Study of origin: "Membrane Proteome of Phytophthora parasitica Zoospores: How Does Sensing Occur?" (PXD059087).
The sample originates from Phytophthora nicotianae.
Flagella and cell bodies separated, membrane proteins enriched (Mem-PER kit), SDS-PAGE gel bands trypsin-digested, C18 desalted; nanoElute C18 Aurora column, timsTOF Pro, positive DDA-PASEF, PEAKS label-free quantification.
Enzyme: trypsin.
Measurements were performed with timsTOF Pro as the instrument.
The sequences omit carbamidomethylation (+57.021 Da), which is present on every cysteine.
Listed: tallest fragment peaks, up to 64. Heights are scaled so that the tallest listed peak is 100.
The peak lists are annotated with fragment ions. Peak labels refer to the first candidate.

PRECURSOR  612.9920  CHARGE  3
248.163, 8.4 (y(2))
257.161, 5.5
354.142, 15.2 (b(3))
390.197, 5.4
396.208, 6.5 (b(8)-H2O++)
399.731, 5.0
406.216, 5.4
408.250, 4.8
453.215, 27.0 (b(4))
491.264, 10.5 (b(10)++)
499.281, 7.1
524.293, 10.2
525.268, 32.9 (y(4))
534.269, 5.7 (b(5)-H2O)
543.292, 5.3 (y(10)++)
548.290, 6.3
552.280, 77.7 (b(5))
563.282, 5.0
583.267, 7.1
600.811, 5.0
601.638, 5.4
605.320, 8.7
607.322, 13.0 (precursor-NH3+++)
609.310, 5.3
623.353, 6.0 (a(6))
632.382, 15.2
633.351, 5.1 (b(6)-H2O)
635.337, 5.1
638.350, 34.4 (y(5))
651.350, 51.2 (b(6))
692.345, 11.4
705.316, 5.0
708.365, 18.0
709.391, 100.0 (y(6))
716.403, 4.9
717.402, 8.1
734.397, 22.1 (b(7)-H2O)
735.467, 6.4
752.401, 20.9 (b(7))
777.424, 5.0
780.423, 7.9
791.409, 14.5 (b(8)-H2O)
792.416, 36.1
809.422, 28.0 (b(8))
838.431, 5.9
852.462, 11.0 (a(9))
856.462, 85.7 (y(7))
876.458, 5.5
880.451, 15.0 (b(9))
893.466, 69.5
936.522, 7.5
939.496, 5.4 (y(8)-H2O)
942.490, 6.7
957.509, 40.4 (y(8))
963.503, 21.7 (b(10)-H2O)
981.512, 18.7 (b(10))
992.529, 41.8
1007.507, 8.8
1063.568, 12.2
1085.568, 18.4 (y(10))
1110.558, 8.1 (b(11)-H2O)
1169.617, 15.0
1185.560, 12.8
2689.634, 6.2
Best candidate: THDVVVTGATFAINYTK
Confidence: 0.99
Elemental formula: C83H129N21O26 | Monoisotopic mass: 1835.9418 Da | Mass error: +6.7 ppm | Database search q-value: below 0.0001 | Stretches of unproven order: T1-D3, N14-Y15, T16-K17
Probable second peptide in the scan: YAVTCLIMQK, 2+, precursor 613.82. Ions: 406.216 [y(3)] | 632.382 [y(5)] | 792.416 [y(6)] | 893.466 [y(7)] | 992.529 [y(8)] | 1063.568 [y(9)]